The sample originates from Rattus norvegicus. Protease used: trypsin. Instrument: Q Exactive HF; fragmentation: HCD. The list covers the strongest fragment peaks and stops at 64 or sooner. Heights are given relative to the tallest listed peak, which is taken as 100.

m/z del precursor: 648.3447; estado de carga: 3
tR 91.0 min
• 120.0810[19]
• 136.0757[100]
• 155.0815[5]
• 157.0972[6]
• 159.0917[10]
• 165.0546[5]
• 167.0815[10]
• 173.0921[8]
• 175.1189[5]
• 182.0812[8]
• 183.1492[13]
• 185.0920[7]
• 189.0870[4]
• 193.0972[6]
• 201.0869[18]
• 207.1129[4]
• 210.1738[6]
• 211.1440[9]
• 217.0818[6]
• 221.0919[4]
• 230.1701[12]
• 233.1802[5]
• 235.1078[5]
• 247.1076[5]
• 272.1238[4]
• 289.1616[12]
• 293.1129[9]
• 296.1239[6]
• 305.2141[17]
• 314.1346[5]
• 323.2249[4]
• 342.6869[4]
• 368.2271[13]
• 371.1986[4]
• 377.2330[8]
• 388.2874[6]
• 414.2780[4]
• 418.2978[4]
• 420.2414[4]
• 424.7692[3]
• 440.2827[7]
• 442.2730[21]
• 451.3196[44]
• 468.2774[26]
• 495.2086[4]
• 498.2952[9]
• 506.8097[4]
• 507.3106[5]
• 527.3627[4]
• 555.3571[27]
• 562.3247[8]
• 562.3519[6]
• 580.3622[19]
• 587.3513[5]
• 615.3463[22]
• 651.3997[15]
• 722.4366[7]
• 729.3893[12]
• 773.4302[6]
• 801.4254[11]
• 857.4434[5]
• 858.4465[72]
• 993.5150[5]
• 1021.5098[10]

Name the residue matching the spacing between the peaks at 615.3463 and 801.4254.
Subtraction gives 186.0791, which matches the residue mass of tryptophan (W) (186.0793).

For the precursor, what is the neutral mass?
Evaluating 3 × (m/z − 1.00728) gives 1942.012 Da.

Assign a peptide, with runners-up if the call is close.
[+304.2071]-YFWGYAEAAEK[+304.2071] - secure, 99%

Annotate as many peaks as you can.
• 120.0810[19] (imm. F)
• 136.0757[100] (imm. Y)
• 155.0815[5] (?)
• 157.0972[6] (?)
• 159.0917[10] (imm. W)
• 165.0546[5] (?)
• 167.0815[10] (?)
• 173.0921[8] (AE-CO internal)
• 175.1189[5] (?)
• 182.0812[8] (?)
• 183.1492[13] (?)
• 185.0920[7] (?)
• 189.0870[4] (?)
• 193.0972[6] (GY-CO internal)
• 201.0869[18] (AE internal)
• 207.1129[4] (YA-CO internal)
• 210.1738[6] (?)
• 211.1440[9] (?)
• 217.0818[6] (?)
• 221.0919[4] (GY internal)
• 230.1701[12] (?)
• 233.1802[5] (?)
• 235.1078[5] (YA internal)
• 247.1076[5] (?)
• 272.1238[4] (AEA internal)
• 289.1616[12] (?)
• 293.1129[9] (?)
• 296.1239[6] (?)
• 305.2141[17] (cleaved tag)
• 314.1346[5] (?)
• 323.2249[4] (?)
• 342.6869[4] (?)
• 368.2271[13] (?)
• 371.1986[4] (?)
• 377.2330[8] (?)
• 388.2874[6] (?)
• 414.2780[4] (?)
• 418.2978[4] (?)
• 420.2414[4] (?)
• 424.7692[3] (?)
• 440.2827[7] (a1)
• 442.2730[21] (?)
• 451.3196[44] (y1)
• 468.2774[26] (b1)
• 495.2086[4] (?)
• 498.2952[9] (?)
• 506.8097[4] (?)
• 507.3106[5] (?)
• 527.3627[4] (?)
• 555.3571[27] (?)
• 562.3247[8] (?)
• 562.3519[6] (y2-H2O)
• 580.3622[19] (y2)
• 587.3513[5] (a2)
• 615.3463[22] (b2)
• 651.3997[15] (y3)
• 722.4366[7] (y4)
• 729.3893[12] (?)
• 773.4302[6] (a3)
• 801.4254[11] (b3)
• 857.4434[5] (?)
• 858.4465[72] (b4)
• 993.5150[5] (a5)
• 1021.5098[10] (b5)

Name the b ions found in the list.
b1, b2, b3, b4 and b5.